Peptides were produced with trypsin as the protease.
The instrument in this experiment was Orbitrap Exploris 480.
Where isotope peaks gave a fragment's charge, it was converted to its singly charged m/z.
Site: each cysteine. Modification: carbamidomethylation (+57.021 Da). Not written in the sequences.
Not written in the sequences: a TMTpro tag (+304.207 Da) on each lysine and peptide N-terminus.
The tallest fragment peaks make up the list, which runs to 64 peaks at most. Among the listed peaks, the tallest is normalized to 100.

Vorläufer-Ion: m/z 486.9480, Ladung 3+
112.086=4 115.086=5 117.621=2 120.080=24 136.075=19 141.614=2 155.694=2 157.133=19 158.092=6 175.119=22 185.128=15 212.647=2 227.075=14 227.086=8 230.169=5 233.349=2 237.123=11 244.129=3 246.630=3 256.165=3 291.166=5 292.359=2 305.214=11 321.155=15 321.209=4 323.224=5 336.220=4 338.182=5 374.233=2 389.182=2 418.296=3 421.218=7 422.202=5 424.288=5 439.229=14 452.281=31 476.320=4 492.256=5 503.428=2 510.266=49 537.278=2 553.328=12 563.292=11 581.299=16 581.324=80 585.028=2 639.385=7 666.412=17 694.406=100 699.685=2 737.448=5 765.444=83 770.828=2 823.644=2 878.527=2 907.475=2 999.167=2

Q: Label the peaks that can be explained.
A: y1 at 175.119, y2 at 338.182, y3 at 439.229, y4 at 510.266, y5 at 581.299, b1 at 452.281, b2 at 581.324, b3 at 694.406, b4 at 765.444, b5 at 878.527, y1-NH3 at 158.092, y2-NH3 at 321.155, y3-H2O at 421.218, y3-NH3 at 422.202, y4-H2O at 492.256, y4-H2O++ at 246.630, y5-H2O at 563.292, a1 at 424.288, a2 at 553.328, a3 at 666.412, a4 at 737.448, internal-LA-CO at 157.133, internal-LA at 185.128, internal-AAT at 244.129, internal-ALA at 256.165, R-NH3 immonium at 112.086, F immonium at 120.080, Y immonium at 136.075, intact tag at 305.214

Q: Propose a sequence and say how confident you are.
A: FELALAATYR, probability 99%

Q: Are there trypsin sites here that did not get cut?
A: No, none.